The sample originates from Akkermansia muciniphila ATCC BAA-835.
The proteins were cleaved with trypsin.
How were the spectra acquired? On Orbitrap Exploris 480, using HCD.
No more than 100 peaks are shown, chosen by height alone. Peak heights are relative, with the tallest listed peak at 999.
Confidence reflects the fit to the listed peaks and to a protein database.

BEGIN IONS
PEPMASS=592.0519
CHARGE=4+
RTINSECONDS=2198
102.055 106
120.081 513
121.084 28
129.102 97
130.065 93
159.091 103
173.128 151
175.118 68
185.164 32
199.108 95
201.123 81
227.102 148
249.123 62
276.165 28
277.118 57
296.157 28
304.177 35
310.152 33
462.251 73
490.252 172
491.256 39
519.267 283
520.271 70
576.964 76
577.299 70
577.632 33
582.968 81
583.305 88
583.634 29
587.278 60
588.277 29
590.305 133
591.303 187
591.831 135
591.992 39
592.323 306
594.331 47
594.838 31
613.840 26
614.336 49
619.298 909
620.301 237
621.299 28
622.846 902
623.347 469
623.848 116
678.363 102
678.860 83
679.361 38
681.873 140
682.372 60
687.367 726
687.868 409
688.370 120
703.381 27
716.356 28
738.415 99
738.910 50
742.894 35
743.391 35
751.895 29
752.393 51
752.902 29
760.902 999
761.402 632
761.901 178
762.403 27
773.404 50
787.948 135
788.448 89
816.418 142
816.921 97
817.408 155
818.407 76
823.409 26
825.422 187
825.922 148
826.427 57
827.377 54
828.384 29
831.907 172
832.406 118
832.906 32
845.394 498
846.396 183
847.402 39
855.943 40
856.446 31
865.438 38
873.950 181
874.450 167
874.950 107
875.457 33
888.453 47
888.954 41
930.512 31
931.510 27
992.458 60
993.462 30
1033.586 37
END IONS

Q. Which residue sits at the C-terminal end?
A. Arginine (R)

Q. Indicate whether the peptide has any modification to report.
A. No modifications to list.

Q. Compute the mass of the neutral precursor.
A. The neutral mass is 2364.178 Da, from (m/z − 1.00728) × 4.

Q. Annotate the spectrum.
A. 175.118 = y1; 276.165 = y2; 519.267 = y4; 590.305 = y5; 703.381 = y6; 930.512 = y8; 594.331 = y10++; 622.846 = y11++; 687.367 = y12++; 760.902 = y13++; 825.422 = y14++; 873.950 = y15++; 582.968 = y15+++; 304.177 = b2; 490.252 = b3; 619.298 = b4; 310.152 = b4++; 716.356 = b5; 845.394 = b6; 992.458 = b7; 831.907 = b13++; 888.453 = b14++; 613.840 = y11-H2O++; 614.336 = y11-NH3++; 678.363 = y12-H2O++; 751.895 = y13-H2O++; 752.393 = y13-NH3++; 816.418 = y14-H2O++; 865.438 = y15-NH3++; 827.377 = b6-H2O; 591.303 = a4; 199.108 = int. EP-CO; 227.102 = int. EP; 249.123 = int. EF-CO; 277.118 = int. EF; 102.055 = Imm-E; 120.081 = Imm-F; 159.091 = Imm-W; 121.084 = Imm-F isotope; 491.256 = b3 isotope; 520.271 = y4 isotope; 583.305 = y15+++ isotope; 594.838 = y10++ isotope; 620.301 = b4 isotope; 621.299 = b4 2nd isotope; 623.347 = y11++ isotope; 623.848 = y11++ 2nd isotope; 678.860 = y12-H2O++ isotope; 679.361 = y12-H2O++ 2nd isotope; 687.868 = y12++ isotope; 688.370 = y12++ 2nd isotope; 761.402 = y13++ isotope; 761.901 = y13++ 2nd isotope; 762.403 = y13++ 3rd isotope; 816.921 = y14-H2O++ isotope; 825.922 = y14++ isotope; 826.427 = y14++ 2nd isotope; 828.384 = b6-H2O isotope; 832.406 = b13++ isotope; 832.906 = b13++ 2nd isotope; 846.396 = b6 isotope; 847.402 = b6 2nd isotope; 874.450 = y15++ isotope; 874.950 = y15++ 2nd isotope; 875.457 = y15++ 3rd isotope; 888.954 = b14++ isotope; 931.510 = y8 isotope; 993.462 = b7 isotope

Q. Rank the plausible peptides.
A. RFWEPEFEGTRLNLAGWTR (99%)

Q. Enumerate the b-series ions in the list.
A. b2, b3, b4, b5, b6, b7, b13 and b14.

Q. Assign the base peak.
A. m/z 760.902 is identified as y13++, representing the last 13 residues (FEGTRLNLAGWTR), charge 2+.